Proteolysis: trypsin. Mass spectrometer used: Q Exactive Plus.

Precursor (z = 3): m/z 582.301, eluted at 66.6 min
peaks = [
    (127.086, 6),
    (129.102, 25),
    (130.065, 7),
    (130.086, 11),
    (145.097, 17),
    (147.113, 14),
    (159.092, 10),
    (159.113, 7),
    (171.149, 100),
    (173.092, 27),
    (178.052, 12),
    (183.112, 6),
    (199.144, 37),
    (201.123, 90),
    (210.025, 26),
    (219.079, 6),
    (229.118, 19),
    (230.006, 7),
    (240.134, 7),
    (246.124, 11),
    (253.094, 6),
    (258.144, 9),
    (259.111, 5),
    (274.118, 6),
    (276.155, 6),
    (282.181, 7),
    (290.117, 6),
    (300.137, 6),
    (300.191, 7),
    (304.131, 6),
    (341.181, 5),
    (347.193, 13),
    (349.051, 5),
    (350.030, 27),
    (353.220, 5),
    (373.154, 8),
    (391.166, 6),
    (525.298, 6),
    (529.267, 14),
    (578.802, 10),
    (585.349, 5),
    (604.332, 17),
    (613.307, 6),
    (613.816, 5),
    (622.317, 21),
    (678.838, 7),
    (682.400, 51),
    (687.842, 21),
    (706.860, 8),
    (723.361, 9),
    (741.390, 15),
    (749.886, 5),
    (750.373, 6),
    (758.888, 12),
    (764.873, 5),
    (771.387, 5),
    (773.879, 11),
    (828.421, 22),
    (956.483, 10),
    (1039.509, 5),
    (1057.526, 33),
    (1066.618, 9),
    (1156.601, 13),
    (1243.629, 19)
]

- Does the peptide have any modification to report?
  The answer is no.

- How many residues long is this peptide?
  Peptide length = 17 residues.

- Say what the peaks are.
  129.102 (y1-H2O+) | 130.086 (y1-NH3+) | 145.097 (internal TA-CO) | 147.113 (y1+) | 171.149 (a2+) | 173.092 (internal TA) | 183.112 (internal VT-H2O) | 199.144 (b2+) | 201.123 (internal VT) | 219.079 (internal MS) | 258.144 (y2-H2O+) | 276.155 (y2+) | 282.181 (b3-H2O+) | 290.117 (internal AMS) | 300.191 (b3+) | 304.131 (internal TAM) | 347.193 (y3+) | 353.220 (b4-H2O+) | 391.166 (internal TAMS) | 529.267 (y10++) | 578.802 (y11++) | 604.332 (y6+) | 613.307 (y12-H2O++) | 622.317 (y12++) | 678.838 (y13-H2O++) | 687.842 (y13++) | 723.361 (y14++) | 741.390 (y7+) | 764.873 (y15-H2O++) | 773.879 (y15++) | 828.421 (y8+) | 956.483 (y9+) | 1039.509 (y10-H2O+) | 1057.526 (y10+) | 1156.601 (y11+) | 1243.629 (y12+)

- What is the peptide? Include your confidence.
  VVTAMSVTQSHSGIAEK
Match confidence: 0.99